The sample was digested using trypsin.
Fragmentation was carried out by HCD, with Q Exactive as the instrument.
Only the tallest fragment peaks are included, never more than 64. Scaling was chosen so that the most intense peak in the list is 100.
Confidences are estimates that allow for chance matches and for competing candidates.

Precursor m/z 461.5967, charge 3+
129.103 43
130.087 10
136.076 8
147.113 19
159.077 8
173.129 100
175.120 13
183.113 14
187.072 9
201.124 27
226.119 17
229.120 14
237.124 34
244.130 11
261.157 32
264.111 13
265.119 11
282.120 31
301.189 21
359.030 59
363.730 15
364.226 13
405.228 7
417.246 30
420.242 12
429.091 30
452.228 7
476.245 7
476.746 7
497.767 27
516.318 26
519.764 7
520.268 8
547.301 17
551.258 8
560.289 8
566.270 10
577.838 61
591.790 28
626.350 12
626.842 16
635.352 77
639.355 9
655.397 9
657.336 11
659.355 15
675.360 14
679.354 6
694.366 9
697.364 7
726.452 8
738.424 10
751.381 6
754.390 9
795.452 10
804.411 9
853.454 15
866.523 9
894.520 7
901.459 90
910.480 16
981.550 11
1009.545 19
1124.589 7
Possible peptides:
1. IDSGRQPLVGVNK, 0.99
Formula: C59H103N19O19 | Precursor mass error: +0.4 ppm | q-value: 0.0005 | Measured neutral mass: 1381.768 Da | Order not fixed by the main ion series: S3-Q6, G10-V11
Identified fragments:
| m/z | ion |
|---|---|
| 129.103 | y1-H2O |
| 130.087 | y1-NH3 |
| 147.113 | y1 |
| 201.124 | a2 |
| 229.120 | b2 |
| 244.130 | y2-NH3 |
| 261.157 | y2 |
| 363.730 | y7++ |
| 417.246 | y4 |
| 516.318 | y5 |
| 577.838 | y11++ |
| 626.350 | y12-H2O++ |
| 626.842 | y12-NH3++ |
| 635.352 | y12++ |
| 657.336 | b6 |
| 726.452 | y7 |
| 754.390 | b7 |
Likely interfering peptide: SLSGHPEAAQMVR/3 at m/z 461.57, with y1 175.120, y3 405.228, y6 675.360, y7 804.411, y8 901.459